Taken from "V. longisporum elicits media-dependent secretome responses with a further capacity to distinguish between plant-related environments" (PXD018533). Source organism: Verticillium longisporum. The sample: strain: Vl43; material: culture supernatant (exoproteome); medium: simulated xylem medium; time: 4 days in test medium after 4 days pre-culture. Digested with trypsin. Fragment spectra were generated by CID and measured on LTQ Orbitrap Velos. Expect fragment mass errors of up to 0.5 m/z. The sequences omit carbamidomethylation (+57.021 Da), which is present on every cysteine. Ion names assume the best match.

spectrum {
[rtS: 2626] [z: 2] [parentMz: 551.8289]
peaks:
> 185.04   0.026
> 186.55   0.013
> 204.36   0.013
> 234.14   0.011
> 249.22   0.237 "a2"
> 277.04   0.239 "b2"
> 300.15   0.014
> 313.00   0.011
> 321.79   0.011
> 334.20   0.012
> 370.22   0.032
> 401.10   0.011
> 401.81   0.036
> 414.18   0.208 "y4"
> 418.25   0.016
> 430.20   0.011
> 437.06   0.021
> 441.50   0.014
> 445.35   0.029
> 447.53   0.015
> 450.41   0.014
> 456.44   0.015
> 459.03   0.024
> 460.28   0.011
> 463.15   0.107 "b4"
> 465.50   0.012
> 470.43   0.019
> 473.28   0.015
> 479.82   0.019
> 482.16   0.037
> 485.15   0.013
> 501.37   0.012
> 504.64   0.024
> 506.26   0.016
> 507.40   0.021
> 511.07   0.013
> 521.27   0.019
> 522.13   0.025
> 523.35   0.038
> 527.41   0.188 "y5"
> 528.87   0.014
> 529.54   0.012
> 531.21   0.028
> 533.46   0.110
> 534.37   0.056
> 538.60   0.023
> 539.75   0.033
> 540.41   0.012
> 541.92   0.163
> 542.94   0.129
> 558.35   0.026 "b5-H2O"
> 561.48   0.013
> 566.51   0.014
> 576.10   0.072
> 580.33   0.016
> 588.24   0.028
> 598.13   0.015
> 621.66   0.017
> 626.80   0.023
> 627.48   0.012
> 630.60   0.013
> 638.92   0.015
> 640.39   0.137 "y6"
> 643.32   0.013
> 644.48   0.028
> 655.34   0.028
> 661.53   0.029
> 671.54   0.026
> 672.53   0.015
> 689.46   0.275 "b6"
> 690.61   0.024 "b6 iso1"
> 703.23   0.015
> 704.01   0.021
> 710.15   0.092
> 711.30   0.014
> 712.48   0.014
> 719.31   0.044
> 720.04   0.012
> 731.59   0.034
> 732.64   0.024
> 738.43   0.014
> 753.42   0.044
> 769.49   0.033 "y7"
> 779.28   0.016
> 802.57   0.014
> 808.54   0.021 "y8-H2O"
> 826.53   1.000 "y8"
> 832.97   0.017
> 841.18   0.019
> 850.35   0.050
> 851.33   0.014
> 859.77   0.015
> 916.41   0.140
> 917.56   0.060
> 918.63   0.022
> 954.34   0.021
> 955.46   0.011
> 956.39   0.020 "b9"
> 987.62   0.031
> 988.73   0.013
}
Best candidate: YLGELLPVAK
Chance of being right: 0.99
Modifications: none
Elemental formula: C53H87N11O14
Mass error: -0.1 ppm
Explained intensity: 51%
Backbone bonds with an ion: 6 of 9
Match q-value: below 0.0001
Protein: NADP-dependent oxidoreductase domain-containing protein (BN1723_011275, A0A0G4L602)
Organism: Verticillium longisporum
Observed mass: 1101.643 Da
Order not shown by the fragments: Y1-L2, P7-A9